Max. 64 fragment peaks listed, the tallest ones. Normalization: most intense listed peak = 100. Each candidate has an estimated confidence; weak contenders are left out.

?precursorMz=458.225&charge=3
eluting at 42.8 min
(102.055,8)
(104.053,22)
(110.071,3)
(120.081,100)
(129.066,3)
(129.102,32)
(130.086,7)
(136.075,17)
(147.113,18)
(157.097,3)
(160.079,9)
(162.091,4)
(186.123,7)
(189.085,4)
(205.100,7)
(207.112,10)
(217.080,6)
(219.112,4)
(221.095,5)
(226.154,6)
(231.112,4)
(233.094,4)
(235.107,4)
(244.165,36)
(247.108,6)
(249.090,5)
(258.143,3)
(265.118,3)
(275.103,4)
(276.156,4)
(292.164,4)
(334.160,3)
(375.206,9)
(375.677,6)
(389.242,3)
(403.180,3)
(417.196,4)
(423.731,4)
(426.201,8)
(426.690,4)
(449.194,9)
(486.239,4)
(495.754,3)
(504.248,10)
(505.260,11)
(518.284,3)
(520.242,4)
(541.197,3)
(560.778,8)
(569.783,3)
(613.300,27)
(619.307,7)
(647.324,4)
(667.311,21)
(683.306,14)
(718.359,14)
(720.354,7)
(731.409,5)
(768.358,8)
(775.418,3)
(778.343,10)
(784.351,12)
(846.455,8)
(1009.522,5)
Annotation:
y1 +K: 147.113
y2 +E: 276.156
y3 +I: 389.242
y4 +E: 518.284
y5 +E: 647.324
y6 +A: 718.359
y7 +K: 846.455
y7++: 423.731
y8 +Y: 1009.522
y8++: 505.260
y9++ +E: 569.783
y10++ +S: 613.300
b2 +FS: 235.107
y1-H2O: 129.102
y1-NH3: 130.086
y2-H2O: 258.143
y9-H2O++: 560.778
a2: 207.112
internal SE-CO: 189.085
internal SE: 217.080
internal YK: 292.164
immonium E: 102.055
immonium F: 120.081
immonium Y: 136.075
ID: FSEYKAEEIEK
ID confidence: 0.99
Runners-up: n/a
Modifications: none | Cleavages seen: 10 of 10 | Measured neutral mass: 1371.653 Da
Looks chimeric with: M(ox)TYEMPK/2 at m/z 458.20, with y2 244.165, b2 249.090, y3 375.206, y4 504.248, b4 541.197, y5 667.311, y6 768.358

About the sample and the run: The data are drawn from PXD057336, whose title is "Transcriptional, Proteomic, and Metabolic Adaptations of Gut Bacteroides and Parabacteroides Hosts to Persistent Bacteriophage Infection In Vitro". Enzyme: trypsin. Setup: Orbitrap Exploris 480, HCD.